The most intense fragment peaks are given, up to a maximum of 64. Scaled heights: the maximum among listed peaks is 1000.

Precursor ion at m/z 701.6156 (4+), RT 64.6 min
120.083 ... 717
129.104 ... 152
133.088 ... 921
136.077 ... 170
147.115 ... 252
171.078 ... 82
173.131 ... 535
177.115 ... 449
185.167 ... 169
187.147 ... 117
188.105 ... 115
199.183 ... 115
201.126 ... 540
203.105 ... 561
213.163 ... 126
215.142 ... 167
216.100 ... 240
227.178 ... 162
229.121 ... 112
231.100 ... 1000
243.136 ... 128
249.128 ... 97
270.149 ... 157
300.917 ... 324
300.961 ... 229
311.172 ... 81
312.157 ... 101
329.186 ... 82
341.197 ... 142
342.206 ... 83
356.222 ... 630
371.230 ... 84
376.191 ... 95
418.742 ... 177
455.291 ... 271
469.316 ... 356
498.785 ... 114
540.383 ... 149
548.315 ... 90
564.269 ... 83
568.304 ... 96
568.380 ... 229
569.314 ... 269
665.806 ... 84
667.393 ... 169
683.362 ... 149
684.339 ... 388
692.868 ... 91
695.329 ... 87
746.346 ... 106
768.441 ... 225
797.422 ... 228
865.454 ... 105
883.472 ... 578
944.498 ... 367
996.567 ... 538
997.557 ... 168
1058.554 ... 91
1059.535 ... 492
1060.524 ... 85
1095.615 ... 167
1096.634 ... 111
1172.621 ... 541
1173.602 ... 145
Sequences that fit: {"LSSLQQDHFAFDAFTVLDTVVQGHK": "90%"}
Modified residues: none | Formula: C127H191N33O39 | Calculated mass: 2802.3977 Da | Share of listed intensity explained: 31% | Backbone bonds with an ion: 9 of 24 | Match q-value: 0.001 | Order not shown by the fragments: L1-S2, S3-D12, A13-T15, V20-Q22, G23-H24
Peak assignments:
F immonium	120.08
y1-H2O	129.10
y1	147.12
a2	173.13
b2	201.13
b3-H2O	270.15
SLQ-H2O internal	311.17
SLQ internal	329.19
y3	341.20
y9++	498.79
y10++	548.32
y6	667.39
b12++	695.33
y7	768.44
y8-H2O	865.45
y8	883.47
y9	996.57
b19-NH3++	1060.52
y10	1095.62

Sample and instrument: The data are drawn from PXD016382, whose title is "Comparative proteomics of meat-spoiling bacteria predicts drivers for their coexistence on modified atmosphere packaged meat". Experimental condition: material: bacterial cells; medium: meat simulation medium; time: exponential growth phase. Digestion was done with trypsin. The peptide ions were fragmented by HCD; the mass spectrometer was Q Exactive HF-X.